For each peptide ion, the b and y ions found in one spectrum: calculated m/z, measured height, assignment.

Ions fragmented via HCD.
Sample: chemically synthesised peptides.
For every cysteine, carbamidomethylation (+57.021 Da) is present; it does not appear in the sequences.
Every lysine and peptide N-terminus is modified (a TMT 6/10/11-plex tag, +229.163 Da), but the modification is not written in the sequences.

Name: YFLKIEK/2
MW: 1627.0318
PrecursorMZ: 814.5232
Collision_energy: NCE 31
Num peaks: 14
376.276 100 y1
393.234 64 b1
505.318 40 y2
540.302 31 b2
544.876 12 y5 2+
618.402 95 y3
626.889 25 b6 2+
653.386 38 b3
975.660 30 y4
1010.644 44 b4
1088.744 31 y5
1123.728 34 b5
1235.813 66 y6
1252.771 64 b6

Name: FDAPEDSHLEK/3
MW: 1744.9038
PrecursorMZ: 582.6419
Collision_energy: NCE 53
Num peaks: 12
376.276 22 y1
377.239 12 b1
378.234 3 y4 2+
492.266 100 b2
505.318 25 y2
563.303 38 b3
618.402 16 y3
660.355 3 b4
755.461 1 y4
789.398 4 b5
904.425 12 b6
991.457 1 b7

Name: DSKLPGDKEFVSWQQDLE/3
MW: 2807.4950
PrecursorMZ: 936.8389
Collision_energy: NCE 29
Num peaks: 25
148.060 19 y1
261.145 26 y2
345.197 52 b1
395.247 13 b3 2+
432.229 6 b2
451.789 45 b4 2+
500.316 3 b5 2+
504.230 13 y4
528.826 6 b6 2+
586.340 100 b7 2+
632.289 6 y5
764.969 10 b8 2+
789.487 10 b3
829.490 26 b9 2+
902.571 23 b4
903.024 45 b10 2+
952.558 64 b11 2+
996.074 45 b12 2+
1089.114 26 b13 2+
1153.143 32 b14 2+
1171.672 13 b7
1217.173 6 b15 2+
1232.660 3 y17 2+
1274.686 23 b16 2+
1637.837 6 y11